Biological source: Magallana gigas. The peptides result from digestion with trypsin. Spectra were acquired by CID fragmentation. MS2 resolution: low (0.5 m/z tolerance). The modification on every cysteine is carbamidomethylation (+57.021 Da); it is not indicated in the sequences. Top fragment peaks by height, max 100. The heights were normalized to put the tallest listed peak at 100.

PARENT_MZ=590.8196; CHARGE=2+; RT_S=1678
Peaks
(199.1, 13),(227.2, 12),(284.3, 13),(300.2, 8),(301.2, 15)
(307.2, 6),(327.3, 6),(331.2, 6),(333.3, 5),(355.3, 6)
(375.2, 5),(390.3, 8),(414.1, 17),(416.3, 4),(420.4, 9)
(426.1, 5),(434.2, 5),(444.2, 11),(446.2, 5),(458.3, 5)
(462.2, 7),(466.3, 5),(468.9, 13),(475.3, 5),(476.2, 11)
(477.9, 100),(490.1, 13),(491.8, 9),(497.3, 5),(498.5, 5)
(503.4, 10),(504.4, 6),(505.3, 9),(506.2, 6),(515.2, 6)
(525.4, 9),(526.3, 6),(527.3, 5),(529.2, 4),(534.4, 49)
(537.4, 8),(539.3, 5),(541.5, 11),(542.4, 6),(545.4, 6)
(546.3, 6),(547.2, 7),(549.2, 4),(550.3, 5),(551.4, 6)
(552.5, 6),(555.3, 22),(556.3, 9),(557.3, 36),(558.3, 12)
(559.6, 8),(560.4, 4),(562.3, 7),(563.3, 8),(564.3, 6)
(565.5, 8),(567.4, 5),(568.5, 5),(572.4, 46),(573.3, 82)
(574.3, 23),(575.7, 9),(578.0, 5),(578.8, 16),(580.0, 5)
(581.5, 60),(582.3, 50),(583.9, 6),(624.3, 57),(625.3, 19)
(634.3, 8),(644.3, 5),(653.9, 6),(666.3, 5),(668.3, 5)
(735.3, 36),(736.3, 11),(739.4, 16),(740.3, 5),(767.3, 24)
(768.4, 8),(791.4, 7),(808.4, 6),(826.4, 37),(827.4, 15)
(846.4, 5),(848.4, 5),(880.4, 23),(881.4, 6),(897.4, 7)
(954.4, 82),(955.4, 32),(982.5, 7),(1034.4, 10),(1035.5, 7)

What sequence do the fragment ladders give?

Precursor neutral mass is 1179.625 Da (m/z 590.8196, charge state 2+).

y series (read from the C-terminus; start 19.018, water plus a proton):
y 390.3: +371.3 = a gap, not read here
y 527.3: +137.0 = H
y 624.3: +97.0 = P
y 739.4: +115.1 = D
y 826.4: +87.0 = S
y 897.4: +71.0 = A
y 954.4: +57.0 = G
MH+ minus the last y ion: 226.2 = tentatively E + P, or L/I + L/I, order unknown

In the b series, reading runs from the N-terminus and begins at a proton (1.007):
b2 227.2: +226.2 = tentatively E + P, or L/I + L/I, order unknown
b3 284.3: +57.1 = G
b4 355.3: +71.0 = A
b6 557.3: +202.0 = tentatively A + M, or D + S, or T + T, order unknown
b8 791.4: +234.1 = tentatively A + Y, or F + S, or H + P, or M(+15.99) + S, order unknown
b 1034.4: +243.0 = tentatively D + K/Q, or E + N, or G + W, or R + S, order unknown
Beyond the last b ion, up to the whole peptide (MH+, less water): 128.2 = K/Q

These singly charged ions give only part of the sequence: (226.2 Da)GASDPH(243.0 Da)(K/Q).

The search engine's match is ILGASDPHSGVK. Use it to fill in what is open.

IL weighs 226.168, for the gap of 226.2.
SGV weighs 243.122, for the gap of 243.0.
Calculated mass 1179.625 Da; observed 1179.625 Da.

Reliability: very strong, 99%
Peaks accounted for: 199.1: a2, 227.2: b2, 284.3: b3, 327.3: a4, 355.3: b4, 390.3: y4, 477.9: y10^2, 525.4: y11-H2O^2, 527.3: y5, 534.4: y11^2, 539.3: b6-H2O, 557.3: b6, 558.3: b6+i, 581.5: prec-H2O^2, 624.3: y6, 625.3: y6+i, 739.4: y7, 740.3: y7+i, 791.4: b8, 808.4: y8-H2O, 826.4: y8, 827.4: y8+i, 880.4: y9-NH3, 881.4: y9-NH3+i, 897.4: y9, 954.4: y10, 955.4: y10+i, 1034.4: b11, 1035.5: b11+i